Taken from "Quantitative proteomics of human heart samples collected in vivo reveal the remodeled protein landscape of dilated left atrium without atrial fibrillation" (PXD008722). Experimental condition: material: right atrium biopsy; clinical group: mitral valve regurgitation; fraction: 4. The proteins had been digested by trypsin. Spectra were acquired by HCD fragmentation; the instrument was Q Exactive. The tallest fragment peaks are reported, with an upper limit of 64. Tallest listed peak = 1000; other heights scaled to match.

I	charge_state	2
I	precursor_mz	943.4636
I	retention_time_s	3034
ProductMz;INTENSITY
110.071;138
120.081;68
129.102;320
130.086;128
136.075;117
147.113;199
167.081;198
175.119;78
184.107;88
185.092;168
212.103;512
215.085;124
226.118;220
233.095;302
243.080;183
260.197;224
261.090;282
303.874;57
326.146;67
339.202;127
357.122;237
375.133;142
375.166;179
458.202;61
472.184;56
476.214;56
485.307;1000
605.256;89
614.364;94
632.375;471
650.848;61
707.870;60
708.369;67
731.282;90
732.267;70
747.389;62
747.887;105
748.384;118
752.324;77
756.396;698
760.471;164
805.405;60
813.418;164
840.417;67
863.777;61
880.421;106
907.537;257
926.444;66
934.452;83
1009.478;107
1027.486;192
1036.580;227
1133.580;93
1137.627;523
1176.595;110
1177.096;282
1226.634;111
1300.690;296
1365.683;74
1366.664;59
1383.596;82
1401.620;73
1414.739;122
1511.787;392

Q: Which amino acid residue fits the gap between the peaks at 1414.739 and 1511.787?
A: The residue mass of proline (P) is 97.053, which matches the gap of 97.048.

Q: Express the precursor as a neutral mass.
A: Evaluating 2 × (m/z − 1.00728) gives 1884.913 Da.

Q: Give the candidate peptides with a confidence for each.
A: EMNPNYTEFKFPQIK
Probability: 0.99

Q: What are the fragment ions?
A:
m/z 120.081: F immonium
m/z 129.102: y1-H2O
m/z 130.086: y1-NH3
m/z 136.075: Y immonium
m/z 147.113: y1
m/z 184.107: internal NP-CO
m/z 212.103: internal NP
m/z 226.118: internal PQ
m/z 233.095: a2
m/z 243.080: b2-H2O
m/z 260.197: y2
m/z 261.090: b2
m/z 326.146: internal NPN
m/z 339.202: internal PQI
m/z 357.122: b3-H2O
m/z 375.133: b3
m/z 375.166: internal PNY
m/z 472.184: b4
m/z 476.214: internal PNYT
m/z 485.307: y4
m/z 605.256: internal PNYTE
m/z 632.375: y5
m/z 650.848: y10++
m/z 707.870: y11++
m/z 708.369: y11++ M+1
m/z 731.282: b6-H2O
m/z 732.267: b6-NH3
m/z 747.389: y12-H2O++
m/z 747.887: y12-NH3++
m/z 748.384: y12-NH3++ M+1
m/z 752.324: internal PNYTEF
m/z 756.396: y12++
m/z 760.471: y6
m/z 813.418: y13++
m/z 907.537: y7
m/z 934.452: precursor-H2O++
m/z 1036.580: y8
m/z 1137.627: y9
m/z 1300.690: y10
m/z 1383.596: b11-H2O
m/z 1401.620: b11
m/z 1414.739: y11
m/z 1511.787: y12